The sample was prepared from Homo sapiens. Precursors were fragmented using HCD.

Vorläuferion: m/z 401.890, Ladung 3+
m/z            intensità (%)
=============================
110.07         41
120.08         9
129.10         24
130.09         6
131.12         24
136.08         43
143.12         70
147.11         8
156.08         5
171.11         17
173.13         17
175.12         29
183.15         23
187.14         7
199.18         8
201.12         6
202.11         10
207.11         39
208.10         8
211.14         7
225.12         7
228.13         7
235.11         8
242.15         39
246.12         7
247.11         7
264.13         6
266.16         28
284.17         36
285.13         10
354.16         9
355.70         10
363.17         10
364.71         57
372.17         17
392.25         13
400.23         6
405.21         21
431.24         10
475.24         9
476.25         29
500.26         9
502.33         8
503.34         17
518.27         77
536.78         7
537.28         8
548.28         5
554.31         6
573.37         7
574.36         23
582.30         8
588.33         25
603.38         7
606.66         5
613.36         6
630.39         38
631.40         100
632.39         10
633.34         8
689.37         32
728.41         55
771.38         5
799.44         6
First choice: IQYAPLSFHK
ID confidence: high
Alternatives: none in contention
Molecular formula: C58H86N14O14 | Calculated mass: 1202.6448 Da | Backbone bonds with an ion: 7 of 9 | Protein: Sialic acid-binding Ig-like lectin 7 (SIGLEC7, Q9Y286) | Taxon: Homo sapiens | Residues the ladder does not order: I1-Q2, P5-L6
Peak assignments:
147.11	y1+
284.17	y2+
431.24	y3+
518.27	y4+
728.41	y6+
364.71	y6++
799.44	y7+
400.23	y7++
242.15	b2+
405.21	b3+
476.25	b4+
129.10	y1-H2O+
130.09	y1-NH3+
266.16	y2-H2O+
500.26	y4-H2O+
355.70	y6-H2O++
536.78	y9-H2O++
225.12	b2-NH3+
354.16	SFH-H2O internal
363.17	QYA internal
372.17	SFH internal
582.30	PLSFH internal
110.07	imm H
120.08	imm F
136.08	imm Y
537.28	y9-H2O++ isotope